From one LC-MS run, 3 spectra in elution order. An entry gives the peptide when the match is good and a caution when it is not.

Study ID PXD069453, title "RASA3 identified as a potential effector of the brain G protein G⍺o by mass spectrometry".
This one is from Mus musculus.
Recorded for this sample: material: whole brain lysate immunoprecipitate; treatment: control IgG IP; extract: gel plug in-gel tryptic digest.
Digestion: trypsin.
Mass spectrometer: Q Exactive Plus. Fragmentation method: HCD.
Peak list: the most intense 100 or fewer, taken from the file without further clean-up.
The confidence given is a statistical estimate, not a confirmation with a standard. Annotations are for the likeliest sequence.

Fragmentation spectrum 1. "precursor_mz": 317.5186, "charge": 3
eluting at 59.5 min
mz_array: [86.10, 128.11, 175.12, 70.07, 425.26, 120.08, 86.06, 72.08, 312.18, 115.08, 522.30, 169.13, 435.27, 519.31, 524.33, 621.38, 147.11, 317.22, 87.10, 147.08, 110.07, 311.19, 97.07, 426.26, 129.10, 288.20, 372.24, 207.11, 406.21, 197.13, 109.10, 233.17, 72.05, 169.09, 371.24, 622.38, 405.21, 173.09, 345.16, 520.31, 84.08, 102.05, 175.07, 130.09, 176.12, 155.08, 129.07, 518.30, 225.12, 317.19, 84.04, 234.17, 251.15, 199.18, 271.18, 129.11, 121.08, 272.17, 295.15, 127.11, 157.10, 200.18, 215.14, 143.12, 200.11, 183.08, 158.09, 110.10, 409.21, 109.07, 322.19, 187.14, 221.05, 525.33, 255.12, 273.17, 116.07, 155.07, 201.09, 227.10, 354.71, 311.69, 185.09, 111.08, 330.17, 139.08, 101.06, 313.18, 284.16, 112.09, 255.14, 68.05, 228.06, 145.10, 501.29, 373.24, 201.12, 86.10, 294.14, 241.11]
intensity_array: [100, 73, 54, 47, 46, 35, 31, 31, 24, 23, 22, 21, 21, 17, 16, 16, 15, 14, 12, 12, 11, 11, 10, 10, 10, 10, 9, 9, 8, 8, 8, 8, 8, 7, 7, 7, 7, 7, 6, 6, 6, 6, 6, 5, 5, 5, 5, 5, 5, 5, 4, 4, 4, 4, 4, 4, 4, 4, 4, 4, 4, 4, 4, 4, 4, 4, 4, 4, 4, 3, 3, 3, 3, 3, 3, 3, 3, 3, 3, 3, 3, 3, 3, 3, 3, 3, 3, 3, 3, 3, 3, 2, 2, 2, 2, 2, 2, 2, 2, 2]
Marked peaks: nothing assigned
Call: unidentified

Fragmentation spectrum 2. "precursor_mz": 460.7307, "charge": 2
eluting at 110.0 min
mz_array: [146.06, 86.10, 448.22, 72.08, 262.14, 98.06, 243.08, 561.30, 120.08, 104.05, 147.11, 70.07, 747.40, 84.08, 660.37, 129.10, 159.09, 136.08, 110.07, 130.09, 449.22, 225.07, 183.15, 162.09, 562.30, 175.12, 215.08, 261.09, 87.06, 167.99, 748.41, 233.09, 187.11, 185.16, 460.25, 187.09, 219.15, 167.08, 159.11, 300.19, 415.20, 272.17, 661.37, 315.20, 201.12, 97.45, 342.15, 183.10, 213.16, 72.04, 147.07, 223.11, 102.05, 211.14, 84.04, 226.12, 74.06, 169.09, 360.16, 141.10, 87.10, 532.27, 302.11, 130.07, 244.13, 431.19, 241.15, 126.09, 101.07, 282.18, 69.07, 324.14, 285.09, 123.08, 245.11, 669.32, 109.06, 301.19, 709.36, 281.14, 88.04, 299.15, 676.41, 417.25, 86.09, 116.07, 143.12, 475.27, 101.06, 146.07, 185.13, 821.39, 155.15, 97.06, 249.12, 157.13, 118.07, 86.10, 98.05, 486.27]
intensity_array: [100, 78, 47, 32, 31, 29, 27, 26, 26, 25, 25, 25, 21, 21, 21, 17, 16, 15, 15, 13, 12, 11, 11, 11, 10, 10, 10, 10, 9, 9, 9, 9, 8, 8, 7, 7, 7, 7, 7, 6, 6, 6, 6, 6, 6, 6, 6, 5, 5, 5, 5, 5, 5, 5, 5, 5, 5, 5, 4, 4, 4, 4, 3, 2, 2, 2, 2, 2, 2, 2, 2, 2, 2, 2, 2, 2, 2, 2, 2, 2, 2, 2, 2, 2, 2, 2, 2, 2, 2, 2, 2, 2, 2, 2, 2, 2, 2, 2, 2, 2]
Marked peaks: nothing assigned
Call: unassigned

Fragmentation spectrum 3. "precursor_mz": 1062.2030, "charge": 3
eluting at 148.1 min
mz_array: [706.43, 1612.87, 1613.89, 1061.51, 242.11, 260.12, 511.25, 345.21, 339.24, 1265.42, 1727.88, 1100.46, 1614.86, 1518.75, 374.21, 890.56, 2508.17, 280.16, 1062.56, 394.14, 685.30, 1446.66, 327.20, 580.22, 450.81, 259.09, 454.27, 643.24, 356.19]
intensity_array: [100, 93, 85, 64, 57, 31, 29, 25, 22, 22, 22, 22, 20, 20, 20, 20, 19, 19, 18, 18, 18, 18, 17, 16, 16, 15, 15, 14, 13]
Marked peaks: nothing assigned
Call: no reliable match